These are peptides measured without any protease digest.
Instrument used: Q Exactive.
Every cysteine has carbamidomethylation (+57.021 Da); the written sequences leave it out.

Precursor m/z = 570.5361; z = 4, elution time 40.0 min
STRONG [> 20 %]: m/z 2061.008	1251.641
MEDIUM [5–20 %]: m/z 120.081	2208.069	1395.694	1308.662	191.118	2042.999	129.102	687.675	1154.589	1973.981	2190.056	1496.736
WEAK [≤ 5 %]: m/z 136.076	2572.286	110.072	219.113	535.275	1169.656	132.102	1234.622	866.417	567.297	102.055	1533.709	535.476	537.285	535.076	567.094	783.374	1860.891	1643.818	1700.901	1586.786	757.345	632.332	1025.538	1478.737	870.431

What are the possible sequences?
AFSSRSFTSGPGARISSSSFSR, probability 99%

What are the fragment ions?
120.081 Imm-F | 191.118 a(2) | 219.113 b(2) | 687.675 y(20) 3+ | 757.345 y(7) | 783.374 b(7) | 866.417 b(8)-H2O | 870.431 y(8) | 1154.589 y(11) | 1234.622 y(12)-NH3 | 1251.641 y(12) | 1308.662 y(13) | 1395.694 y(14) | 1478.737 y(15)-H2O | 1496.736 y(15) | 1643.818 y(16) | 1973.981 y(19) | 2042.999 y(20)-H2O | 2061.008 y(20) | 2190.056 y(21)-H2O | 2208.069 y(21)

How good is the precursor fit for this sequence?
Theoretical m/z 570.5345; mass error +2.7 ppm.

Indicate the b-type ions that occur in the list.
b2 and b7.

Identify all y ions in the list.
y7, y8, y11, y12, y13, y14, y15, y16, y19, y20 and y21.

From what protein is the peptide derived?
Keratin, type II cytoskeletal 8 (Krt8, P11679), residues 19 to 40.